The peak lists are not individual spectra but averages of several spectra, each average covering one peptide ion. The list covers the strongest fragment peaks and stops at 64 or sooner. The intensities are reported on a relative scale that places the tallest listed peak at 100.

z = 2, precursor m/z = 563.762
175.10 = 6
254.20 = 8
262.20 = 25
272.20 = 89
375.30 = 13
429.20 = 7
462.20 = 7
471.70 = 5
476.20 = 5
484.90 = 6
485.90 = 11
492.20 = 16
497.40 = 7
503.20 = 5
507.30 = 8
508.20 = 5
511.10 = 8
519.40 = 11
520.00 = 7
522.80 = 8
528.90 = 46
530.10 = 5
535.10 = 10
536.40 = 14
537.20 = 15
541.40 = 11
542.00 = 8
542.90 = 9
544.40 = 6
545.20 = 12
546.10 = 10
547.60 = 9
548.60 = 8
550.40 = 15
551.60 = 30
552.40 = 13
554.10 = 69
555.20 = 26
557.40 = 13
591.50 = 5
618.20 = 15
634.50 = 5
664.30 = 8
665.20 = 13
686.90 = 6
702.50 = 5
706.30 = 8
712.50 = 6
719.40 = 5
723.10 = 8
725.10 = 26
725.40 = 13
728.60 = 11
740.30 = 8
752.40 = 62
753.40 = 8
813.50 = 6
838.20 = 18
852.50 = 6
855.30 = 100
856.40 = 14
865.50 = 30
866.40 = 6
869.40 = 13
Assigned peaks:
- b7, 855.30
- y2, 272.20
- y6, 752.40
- y7, 865.50
- b2, 262.20
- y4, 550.40
- b7 13C, 856.40
- b3, 375.30
- b6, 740.30
- y2-H2O, 254.20
- y6 13C, 753.40
- b4, 462.20
- y7 13C, 866.40
- a6, 712.50
- y1, 175.10
Matches:
#1 FNISDYDPR [very strong]
PTMs: none; Elemental formula: C50H71N13O17; Monoisotopic mass: 1125.5091 Da; Matched intensity: 40%; Backbone bonds with an ion: 7 of 8; From protein: Lid2 complex component lid2 (lid2, Q9HDV4); Protein positions: 317-325; Residues whose order the peaks leave open: F1-N2

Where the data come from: Species sampled: Schizosaccharomyces pombe. Fragmentation used: CID. Fragments were measured at unit resolution, so match them within 0.5 m/z.